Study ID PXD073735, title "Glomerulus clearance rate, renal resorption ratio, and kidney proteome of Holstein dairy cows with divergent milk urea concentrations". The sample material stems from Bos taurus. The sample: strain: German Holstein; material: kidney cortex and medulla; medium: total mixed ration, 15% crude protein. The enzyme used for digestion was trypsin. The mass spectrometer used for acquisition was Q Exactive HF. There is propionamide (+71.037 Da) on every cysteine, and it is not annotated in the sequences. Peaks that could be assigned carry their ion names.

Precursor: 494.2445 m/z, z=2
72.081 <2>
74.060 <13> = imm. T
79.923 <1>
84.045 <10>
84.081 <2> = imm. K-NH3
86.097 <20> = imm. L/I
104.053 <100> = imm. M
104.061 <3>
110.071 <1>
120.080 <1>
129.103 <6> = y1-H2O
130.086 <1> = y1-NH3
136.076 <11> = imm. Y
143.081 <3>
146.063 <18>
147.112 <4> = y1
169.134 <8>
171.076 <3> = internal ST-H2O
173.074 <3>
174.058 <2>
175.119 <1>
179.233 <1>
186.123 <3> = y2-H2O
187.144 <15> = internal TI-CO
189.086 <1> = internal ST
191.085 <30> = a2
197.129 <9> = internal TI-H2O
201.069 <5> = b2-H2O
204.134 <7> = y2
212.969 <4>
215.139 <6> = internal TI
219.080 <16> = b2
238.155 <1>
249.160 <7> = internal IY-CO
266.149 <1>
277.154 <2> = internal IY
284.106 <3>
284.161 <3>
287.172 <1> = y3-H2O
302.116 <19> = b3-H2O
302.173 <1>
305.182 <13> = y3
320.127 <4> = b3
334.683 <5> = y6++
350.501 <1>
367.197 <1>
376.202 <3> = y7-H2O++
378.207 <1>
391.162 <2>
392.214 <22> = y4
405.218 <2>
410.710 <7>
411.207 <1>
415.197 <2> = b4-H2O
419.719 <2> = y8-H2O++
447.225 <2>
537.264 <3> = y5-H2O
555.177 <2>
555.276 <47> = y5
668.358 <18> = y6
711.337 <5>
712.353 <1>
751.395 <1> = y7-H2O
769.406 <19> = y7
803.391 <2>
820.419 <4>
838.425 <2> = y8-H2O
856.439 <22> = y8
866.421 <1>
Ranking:
1) MSTIYSTGK	99%
Calculated mass: 986.4743 Da
Error: +0.2 ppm
Intensity explained: 82%
Source protein: Angiotensin-converting enzyme 2 (ACE2, Q58DD0)
Residues: 123-131
Organism: Bos taurus
Order not shown by the fragments: none